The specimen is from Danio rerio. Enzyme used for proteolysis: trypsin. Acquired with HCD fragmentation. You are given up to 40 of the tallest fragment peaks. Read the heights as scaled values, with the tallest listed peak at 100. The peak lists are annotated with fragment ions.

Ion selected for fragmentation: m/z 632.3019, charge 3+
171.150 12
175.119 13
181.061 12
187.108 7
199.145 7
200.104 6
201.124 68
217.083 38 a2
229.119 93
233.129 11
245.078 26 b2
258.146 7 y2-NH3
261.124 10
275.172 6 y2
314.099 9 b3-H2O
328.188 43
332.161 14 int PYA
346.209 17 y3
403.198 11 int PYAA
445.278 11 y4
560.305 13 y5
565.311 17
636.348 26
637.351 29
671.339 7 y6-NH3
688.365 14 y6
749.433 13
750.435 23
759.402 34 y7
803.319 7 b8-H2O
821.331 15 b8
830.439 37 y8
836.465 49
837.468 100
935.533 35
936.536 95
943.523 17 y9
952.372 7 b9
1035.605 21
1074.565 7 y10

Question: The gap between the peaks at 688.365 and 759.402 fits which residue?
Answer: Delta = 71.037; match: alanine (A) (residue mass 71.037).

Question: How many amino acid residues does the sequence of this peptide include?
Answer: 18 residues long.

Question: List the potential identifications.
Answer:
1) DESSPYAAMLAAQDVAQK, 99%

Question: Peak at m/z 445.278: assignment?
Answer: m/z 445.278 is assigned as y4, that is, the last 4 residues (VAQK), charge 1+.

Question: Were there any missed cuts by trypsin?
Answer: None present.